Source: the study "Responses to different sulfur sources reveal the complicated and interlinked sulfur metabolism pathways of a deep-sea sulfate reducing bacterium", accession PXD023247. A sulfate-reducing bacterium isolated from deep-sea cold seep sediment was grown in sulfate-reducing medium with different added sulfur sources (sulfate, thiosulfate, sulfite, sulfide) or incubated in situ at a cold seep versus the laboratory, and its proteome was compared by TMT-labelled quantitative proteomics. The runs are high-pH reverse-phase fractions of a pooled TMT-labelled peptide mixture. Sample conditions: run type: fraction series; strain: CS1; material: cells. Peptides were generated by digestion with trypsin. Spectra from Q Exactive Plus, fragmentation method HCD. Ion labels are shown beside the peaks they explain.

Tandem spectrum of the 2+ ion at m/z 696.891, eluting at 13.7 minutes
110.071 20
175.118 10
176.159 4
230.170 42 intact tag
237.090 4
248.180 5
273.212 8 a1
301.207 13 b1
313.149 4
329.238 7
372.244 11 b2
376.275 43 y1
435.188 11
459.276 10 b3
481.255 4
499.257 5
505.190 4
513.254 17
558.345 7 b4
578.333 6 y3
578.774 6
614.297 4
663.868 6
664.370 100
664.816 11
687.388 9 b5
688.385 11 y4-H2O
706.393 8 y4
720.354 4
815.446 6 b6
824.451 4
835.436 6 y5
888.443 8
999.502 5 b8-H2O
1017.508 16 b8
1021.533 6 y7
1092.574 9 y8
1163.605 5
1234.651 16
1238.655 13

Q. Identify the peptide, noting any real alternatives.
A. [TMT6plex]-AASVEQSDK[TMT6plex]
Match confidence: near certain
Close rivals: n/a

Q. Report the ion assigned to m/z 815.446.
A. The ion observed at m/z 815.446 is b6. It represents the first 6 residues (AASVEQ), charge 1+.